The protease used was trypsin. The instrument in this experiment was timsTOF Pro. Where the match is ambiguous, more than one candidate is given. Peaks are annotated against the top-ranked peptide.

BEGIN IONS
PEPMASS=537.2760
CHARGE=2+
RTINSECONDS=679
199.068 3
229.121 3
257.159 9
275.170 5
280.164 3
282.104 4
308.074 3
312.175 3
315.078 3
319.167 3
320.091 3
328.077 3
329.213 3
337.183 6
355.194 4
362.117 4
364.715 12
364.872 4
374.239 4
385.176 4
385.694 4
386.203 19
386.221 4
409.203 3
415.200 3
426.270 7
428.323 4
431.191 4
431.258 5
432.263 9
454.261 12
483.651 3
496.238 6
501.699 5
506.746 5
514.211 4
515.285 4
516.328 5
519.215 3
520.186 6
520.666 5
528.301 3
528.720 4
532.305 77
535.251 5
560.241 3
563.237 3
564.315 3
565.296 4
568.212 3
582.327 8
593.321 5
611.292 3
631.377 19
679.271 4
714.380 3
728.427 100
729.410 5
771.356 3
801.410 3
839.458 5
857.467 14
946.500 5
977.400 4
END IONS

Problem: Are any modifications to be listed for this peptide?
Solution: No, none.

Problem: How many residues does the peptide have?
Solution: Number of residues: 10.

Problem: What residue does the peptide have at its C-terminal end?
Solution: Lysine (K)

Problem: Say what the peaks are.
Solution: 275.170: y2 +QK; 374.239: y3 +V; 431.258: y4 +G; 532.305: y5 +T; 631.377: y6 +V; 728.427: y7 +P; 364.715: y7^2+; 857.467: y8 +E; 257.159: y2-18; 515.285: y5-17; 839.458: y8-18; 199.068: b2-18; 355.194: int PVTG; 386.203: int TGVQ; 454.261: int PVTGV

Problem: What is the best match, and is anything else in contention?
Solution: ESEPVTGVQK - confident